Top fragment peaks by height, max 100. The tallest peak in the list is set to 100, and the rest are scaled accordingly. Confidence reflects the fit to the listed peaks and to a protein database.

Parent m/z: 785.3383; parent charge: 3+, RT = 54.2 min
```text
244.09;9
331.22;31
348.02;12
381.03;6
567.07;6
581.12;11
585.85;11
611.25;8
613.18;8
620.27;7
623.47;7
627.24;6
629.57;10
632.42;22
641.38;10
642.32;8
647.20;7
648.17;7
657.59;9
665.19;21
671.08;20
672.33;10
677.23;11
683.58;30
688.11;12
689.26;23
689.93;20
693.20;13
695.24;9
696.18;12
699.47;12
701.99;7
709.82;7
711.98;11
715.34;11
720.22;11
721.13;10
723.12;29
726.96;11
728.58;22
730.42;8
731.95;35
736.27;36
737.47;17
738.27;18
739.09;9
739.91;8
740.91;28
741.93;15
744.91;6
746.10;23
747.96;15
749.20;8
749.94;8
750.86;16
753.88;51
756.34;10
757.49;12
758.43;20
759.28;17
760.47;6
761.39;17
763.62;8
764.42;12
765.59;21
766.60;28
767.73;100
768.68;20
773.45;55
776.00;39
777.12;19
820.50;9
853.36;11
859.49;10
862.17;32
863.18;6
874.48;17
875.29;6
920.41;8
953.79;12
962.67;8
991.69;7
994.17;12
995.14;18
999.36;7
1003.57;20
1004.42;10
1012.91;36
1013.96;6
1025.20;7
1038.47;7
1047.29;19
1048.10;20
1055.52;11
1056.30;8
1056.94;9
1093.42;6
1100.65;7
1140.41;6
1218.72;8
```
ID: DHFGLEGDEESTM[Dioxidation]LEDSVSPK
Confidence: 0.85
Next best: nothing close
Calculated monoisotopic mass: 2352.9904 Da
Mass error: +1.1 ppm
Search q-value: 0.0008
Taxon: Homo sapiens
Order not shown by the fragments: D1-E6, D8-E10, S11-M13, D16-V18, P20-K21
Assigned peaks:
- y2, 244.09
- y3, 331.22
- y6, 632.42
- y7, 761.39
- y8, 874.48
- y11^2, 613.18
- b6, 699.47
- b7, 756.34
- b13^2, 740.91
- b15^2, 862.17
- b7-H2O, 738.27
- b13-H2O^2, 731.95
- b18-H2O^2, 1003.57
- b7-H2O isotope, 739.09
- y8 isotope, 875.29

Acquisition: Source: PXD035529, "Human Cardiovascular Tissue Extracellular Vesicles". Recorded for this sample: organism: Homo sapiens; material: carotid artery tissue extracellular vesicles. Protein cleavage by trypsin. Instrument: Orbitrap Fusion Lumos (fragmentation by CID). Fragment masses are of low resolution, good to about 0.5 m/z.